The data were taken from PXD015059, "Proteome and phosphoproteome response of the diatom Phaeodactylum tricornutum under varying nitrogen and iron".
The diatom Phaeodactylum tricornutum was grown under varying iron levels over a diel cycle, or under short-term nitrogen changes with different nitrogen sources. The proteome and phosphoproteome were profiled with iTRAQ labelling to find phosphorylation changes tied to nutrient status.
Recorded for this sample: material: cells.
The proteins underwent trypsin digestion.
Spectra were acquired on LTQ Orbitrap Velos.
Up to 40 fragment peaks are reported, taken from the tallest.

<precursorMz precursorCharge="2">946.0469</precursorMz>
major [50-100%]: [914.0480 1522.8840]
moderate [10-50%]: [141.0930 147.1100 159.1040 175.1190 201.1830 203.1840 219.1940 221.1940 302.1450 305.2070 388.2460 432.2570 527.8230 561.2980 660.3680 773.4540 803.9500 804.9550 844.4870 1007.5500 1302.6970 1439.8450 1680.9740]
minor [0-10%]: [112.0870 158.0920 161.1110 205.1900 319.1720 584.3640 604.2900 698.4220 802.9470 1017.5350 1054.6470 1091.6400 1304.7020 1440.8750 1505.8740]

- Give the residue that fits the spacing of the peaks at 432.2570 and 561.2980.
  Between the peaks lies a gap of 129.0410, matching glutamate (E), for which the residue mass is 129.0426.

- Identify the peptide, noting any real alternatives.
  [+304.2054]-M[+15.9949]K[+304.2054]YAIVEISGR
Certainty: 0.99

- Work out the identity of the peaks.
  175.1190 y1 | 319.1720 y3 | 432.2570 y4 | 561.2980 y5 | 660.3680 y6 | 773.4540 y7 | 844.4870 y8 | 1007.5500 y9 | 1439.8450 y10 | 158.0920 y1-NH3 | 302.1450 y3-NH3 | 1054.6470 b4-CH4SO | 914.0480 parent-CH4SO++ | 112.0870 imm. R-NH3

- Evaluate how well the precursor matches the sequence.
  The calculated value is m/z 946.0502, and the resulting error is -3.5 ppm.

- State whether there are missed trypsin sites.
  1 in total, after K2.